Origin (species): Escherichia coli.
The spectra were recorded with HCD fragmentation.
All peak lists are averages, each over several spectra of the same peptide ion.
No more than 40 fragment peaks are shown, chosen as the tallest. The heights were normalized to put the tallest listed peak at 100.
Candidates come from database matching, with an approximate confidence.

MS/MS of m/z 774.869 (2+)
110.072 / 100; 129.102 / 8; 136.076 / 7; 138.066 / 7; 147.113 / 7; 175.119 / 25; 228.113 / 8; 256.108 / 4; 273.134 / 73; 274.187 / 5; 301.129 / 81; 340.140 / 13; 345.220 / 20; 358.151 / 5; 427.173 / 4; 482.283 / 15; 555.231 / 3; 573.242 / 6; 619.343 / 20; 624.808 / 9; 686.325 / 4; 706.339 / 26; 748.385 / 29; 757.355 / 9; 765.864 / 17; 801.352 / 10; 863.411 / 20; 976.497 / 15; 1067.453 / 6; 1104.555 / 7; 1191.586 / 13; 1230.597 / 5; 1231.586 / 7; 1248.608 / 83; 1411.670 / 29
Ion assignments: immonium H (110.072) | immonium Y (136.076) | y1 (175.119) | a2 (273.134) | y2 (274.187) | b2 (301.129) | b3-H2O (340.140) | b3 (358.151) | b4-H2O (427.173) | y4 (482.283) | b5-H2O (555.231) | b5 (573.242) | y5 (619.343) | y11++ (624.808) | b6 (686.325) | y12++ (706.339) | y6 (748.385) | precursor-H2O++ (765.864) | b7 (801.352) | y7 (863.411) | y8 (976.497) | b9 (1067.453) | y9 (1104.555) | y10 (1191.586) | y11-H2O (1230.597) | y11-NH3 (1231.586) | y11 (1248.608) | y12 (1411.670)
Candidate: HYGSQIDEHHAVR, 99%
Formula: C66H97N23O21; Calculated monoisotopic mass: 1547.7229 Da; Matched intensity: 91%; Bonds covered: 11 of 12; Species: Escherichia coli